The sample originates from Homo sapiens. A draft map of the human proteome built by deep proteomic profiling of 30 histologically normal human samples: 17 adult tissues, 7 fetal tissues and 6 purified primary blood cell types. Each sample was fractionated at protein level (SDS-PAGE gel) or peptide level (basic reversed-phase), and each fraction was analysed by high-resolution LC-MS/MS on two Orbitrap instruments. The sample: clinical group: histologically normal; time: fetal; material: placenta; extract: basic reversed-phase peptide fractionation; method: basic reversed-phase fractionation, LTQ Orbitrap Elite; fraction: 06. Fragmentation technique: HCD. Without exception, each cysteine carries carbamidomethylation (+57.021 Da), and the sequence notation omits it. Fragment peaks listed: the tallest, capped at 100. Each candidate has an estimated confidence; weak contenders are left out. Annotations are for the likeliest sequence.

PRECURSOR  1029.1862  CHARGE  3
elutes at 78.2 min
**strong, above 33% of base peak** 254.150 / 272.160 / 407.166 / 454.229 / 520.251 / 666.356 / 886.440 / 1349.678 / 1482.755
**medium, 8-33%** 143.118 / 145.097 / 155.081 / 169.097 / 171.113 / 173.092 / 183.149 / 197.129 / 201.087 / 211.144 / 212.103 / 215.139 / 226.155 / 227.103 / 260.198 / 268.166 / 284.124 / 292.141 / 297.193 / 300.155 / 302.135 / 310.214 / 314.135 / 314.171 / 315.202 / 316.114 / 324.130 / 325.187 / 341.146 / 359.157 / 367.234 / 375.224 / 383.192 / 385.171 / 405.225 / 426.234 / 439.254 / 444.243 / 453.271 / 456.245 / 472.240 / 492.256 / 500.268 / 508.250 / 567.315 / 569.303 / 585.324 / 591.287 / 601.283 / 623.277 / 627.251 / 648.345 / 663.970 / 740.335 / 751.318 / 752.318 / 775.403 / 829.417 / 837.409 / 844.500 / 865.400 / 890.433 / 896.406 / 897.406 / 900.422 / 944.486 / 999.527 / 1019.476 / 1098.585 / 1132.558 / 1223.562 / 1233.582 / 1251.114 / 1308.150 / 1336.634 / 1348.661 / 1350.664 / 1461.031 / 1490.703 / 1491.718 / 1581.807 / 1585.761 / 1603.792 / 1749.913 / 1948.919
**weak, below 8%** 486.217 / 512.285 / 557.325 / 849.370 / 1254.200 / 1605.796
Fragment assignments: 569.30 -> y5+, 666.36 -> y6+ +P, 829.42 -> y7+ +Y, 886.44 -> y8+ +G, 999.53 -> y9+ +I, 500.27 -> y9++, 1098.59 -> y10+ +V, 1482.76 -> y14+, 1749.91 -> y17+ +PAV, 1251.11 -> y24++, 171.11 -> b2+ +LG, 272.16 -> b3+ +T, 472.24 -> b5+ +AE, 585.32 -> b6+ +I, 900.42 -> b9+ +EDA, 1336.63 -> b13+, 1603.79 -> b16+ +PAV, 648.35 -> y6-H2O+, 254.15 -> b3-H2O+, 325.19 -> b4-H2O+, 454.23 -> b5-H2O+, 567.32 -> b6-H2O+, 143.12 -> a2+, 444.24 -> a5+, 557.33 -> a6+, 268.17 -> int. PAV, 284.12 -> int. TAE-H2O, 300.16 -> int. DAI, 302.14 -> int. TAE, 314.14 -> int. PES, 314.17 -> int. AEI, 316.11 -> int. EDA, 324.13 -> int. ADH, 359.16 -> int. GTAE, 385.17 -> int. PESA, 405.23 -> int. HPAV
Match: LGTAEIEDAIADHPAVPESAVIGYPHDIKG
Confidence in the match: 0.90
Formula: C137H213N35O46
Theoretical neutral mass: 3084.5404 Da
Backbone bonds with an ion: 13 of 29
Source protein: Acetyl-coenzyme A synthetase 2-like, mitochondrial (ACSS1, Q9NUB1)
Location: 560-589
Organism: Homo sapiens
Order not fixed by the main ion series: L1-G2, A4-E5, E7-A9, I10-H13, P14-V16, P17-A20, H26-G30